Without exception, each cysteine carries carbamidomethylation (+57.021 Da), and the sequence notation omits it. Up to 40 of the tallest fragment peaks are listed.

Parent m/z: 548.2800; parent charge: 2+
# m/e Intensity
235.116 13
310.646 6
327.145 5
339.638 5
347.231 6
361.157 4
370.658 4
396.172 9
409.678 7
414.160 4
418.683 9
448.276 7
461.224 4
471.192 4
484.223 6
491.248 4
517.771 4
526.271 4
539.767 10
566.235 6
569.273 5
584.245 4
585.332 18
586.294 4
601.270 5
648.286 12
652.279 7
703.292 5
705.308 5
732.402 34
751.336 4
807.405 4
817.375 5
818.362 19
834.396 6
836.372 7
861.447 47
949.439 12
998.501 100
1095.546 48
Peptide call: PHEFHTSIK (99%)
Precursor mass error: -5.0 ppm
Matched intensity: 74%
Backbone bonds with an ion: 8 of 8
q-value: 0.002
Protein's organism: Mus musculus
Neutral mass: 1094.545 Da
Termini: one end was not made by the enzyme
Interpreted peaks: 235.116 = b2, 347.231 = y3, 409.678 = b7-H2O++, 418.683 = b7++, 448.276 = y4, 491.248 = y8-NH3++, 539.767 = precursor-NH3++, 585.332 = y5, 648.286 = b5, 732.402 = y6, 818.362 = b7-H2O, 836.372 = b7, 861.447 = y7, 949.439 = b8, 998.501 = y8, 1095.546 = precursor

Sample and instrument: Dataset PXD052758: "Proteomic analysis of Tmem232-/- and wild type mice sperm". The analysed material came from Mus musculus. Recorded for this sample: material: sperm from caudal epididymis; time: 8 weeks old; multiplexed genotypes: Tmem232 knockout and wild type. Cleavage enzyme: trypsin. The experiment used timsTOF Pro as its mass spectrometer. Fragments with a clear isotope pattern were recalculated as singly charged ions.